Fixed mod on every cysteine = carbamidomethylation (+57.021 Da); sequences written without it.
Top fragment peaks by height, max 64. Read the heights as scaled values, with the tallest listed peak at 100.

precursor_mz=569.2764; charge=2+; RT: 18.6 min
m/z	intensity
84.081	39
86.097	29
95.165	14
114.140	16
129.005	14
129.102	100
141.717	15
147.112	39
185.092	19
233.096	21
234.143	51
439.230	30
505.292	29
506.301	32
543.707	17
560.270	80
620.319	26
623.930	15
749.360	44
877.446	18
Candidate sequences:
1. EMKEDGTLSK: 0.99
Mods: none; Chemical formula: C46H80N12O19S; Precursor error: -0.1 ppm; Matched intensity: 78%; Backbone bonds with an ion: 6 of 9; Protein's organism: Bacillus atrophaeus; Observed mass: 1136.538 Da
Fragment annotation:
y1	147.112
y2	234.143
y5	505.292
y6	620.319
y7	749.360
y8	877.446
y8²⁺	439.230
y1-H2O	129.102
a2	233.096
prec-H2O²⁺	560.270
imm(K-NH3)	84.081
imm(L/I)	86.097

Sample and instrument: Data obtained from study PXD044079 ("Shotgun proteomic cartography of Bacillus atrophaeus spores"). The sample was taken from Bacillus atrophaeus ATCC 9372. Recorded for this sample: strain: ATCC 9372; material: spores; extract: SDS-PAGE single band, trypsin digest. Proteins were cut into peptides with trypsin. Acquired on Q Exactive HF.